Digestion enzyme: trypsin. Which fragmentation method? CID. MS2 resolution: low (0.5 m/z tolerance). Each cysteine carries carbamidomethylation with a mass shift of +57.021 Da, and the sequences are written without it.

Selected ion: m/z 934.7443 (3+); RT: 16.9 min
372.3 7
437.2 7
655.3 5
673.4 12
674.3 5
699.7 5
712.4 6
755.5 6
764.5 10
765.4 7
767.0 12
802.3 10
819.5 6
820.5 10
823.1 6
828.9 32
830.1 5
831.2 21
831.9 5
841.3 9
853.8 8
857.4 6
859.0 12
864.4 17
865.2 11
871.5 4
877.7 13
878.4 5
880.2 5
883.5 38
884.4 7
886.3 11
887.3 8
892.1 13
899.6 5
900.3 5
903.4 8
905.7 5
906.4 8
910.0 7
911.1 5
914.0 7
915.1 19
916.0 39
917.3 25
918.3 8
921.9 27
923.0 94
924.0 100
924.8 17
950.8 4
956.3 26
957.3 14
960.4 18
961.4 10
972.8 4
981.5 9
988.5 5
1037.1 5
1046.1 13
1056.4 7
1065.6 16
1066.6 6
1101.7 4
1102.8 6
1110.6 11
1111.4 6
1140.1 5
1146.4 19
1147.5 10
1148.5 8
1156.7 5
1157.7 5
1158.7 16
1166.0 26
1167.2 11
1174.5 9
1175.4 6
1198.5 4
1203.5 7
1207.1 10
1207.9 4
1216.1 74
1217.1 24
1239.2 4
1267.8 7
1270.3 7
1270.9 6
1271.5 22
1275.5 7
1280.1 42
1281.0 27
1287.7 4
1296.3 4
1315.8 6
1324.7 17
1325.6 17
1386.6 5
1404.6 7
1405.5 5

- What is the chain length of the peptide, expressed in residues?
  27 amino acid residues.

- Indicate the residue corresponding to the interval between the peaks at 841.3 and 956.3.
  The distance between the peaks is 115.0, which fits the residue mass of aspartate (D), 115.0.

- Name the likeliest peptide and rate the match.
  GPGGGEQEEDGEKKEEGEGTEGEDKPK
Est. probability: 99%

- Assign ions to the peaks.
  372.3  y3
673.4  y6
802.3  y7
903.4  y8
960.4  y9
1146.4  y11
1275.5  y12
1404.6  y13
767.0  y14^2
831.2  y15^2
924.0  y17^2
981.5  y18^2
1046.1  y19^2
1110.6  y20^2
1174.5  y21^2
1239.2  y22^2
864.4  y24^3
1324.7  y25^2
883.5  y25^3
916.0  y26^3
712.4  b8
841.3  b9
956.3  b10
699.7  b14^2
764.5  b15^2
828.9  b16^2
857.4  b17^2
921.9  b18^2
1065.6  b21^2
1158.7  b23^2
1216.1  b24^2
1280.1  b25^2
655.3  y6-H2O
1207.1  b24-H2O^2
674.3  y6 isotope
957.3  b10 isotope
961.4  y9 isotope
1147.5  y11 isotope
1405.5  y13 isotope

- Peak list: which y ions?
  y3, y6, y7, y8, y9, y11, y12, y13, y14, y15, y17, y18, y19, y20, y21, y22, y24, y25 and y26.

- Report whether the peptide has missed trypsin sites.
  2 found, after K13 and K14.